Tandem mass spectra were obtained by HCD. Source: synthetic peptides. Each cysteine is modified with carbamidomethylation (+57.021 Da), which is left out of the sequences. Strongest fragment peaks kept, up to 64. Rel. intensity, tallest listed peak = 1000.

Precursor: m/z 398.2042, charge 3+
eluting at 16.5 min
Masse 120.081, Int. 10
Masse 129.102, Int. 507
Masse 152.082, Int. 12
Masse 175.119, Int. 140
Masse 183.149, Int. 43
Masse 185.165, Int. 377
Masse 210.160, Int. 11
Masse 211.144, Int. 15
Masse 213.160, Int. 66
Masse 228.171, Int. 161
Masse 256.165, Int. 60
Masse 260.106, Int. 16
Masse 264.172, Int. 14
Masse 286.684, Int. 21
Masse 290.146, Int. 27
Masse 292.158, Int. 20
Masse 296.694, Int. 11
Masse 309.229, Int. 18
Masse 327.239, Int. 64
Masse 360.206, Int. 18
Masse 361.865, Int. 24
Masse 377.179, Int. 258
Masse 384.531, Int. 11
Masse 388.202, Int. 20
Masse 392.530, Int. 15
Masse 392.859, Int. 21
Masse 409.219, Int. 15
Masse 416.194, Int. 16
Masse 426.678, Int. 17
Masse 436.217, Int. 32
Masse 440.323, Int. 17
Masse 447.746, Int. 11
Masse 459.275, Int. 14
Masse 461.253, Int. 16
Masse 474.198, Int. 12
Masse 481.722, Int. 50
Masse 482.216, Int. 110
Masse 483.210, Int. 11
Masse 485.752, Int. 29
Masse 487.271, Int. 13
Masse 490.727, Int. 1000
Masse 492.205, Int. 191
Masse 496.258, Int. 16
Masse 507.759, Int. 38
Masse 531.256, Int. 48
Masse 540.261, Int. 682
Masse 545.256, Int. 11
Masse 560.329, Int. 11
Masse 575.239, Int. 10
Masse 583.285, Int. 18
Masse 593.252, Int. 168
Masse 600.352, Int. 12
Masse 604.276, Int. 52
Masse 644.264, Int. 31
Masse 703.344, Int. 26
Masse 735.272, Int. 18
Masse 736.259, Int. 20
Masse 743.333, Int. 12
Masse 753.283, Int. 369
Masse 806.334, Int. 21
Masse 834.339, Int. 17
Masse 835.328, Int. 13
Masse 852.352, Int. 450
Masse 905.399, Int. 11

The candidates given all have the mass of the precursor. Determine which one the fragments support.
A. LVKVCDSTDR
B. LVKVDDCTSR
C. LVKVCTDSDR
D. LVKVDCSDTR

Answer: C (LVKVCTDSDR). Matched b and y ion counts: 11 for A, 8 for B, 13 for C and 8 for D.

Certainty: very strong
Peak assignments: 175.119 y1+; 185.165 a2+; 213.160 b2+; 228.171 int. VK; 260.106 int. VC; 290.146 y2+; 327.239 int. VKV; 377.179 y3+; 388.202 int. KVC; 392.530 parent-NH3+++; 426.678 y7++; 440.323 b4+; 474.198 y4-H2O+; 481.722 y8-H2O++; 482.216 y8-NH3++; 487.271 int. VKVC; 490.727 y8++; 492.205 y4+; 531.256 y9-H2O++; 540.261 y9++; 575.239 y5-H2O+; 593.252 y5+; 600.352 b5+; 735.272 y6-H2O+; 736.259 y6-NH3+; 753.283 y6+; 834.339 y7-H2O+; 835.328 y7-NH3+; 852.352 y7+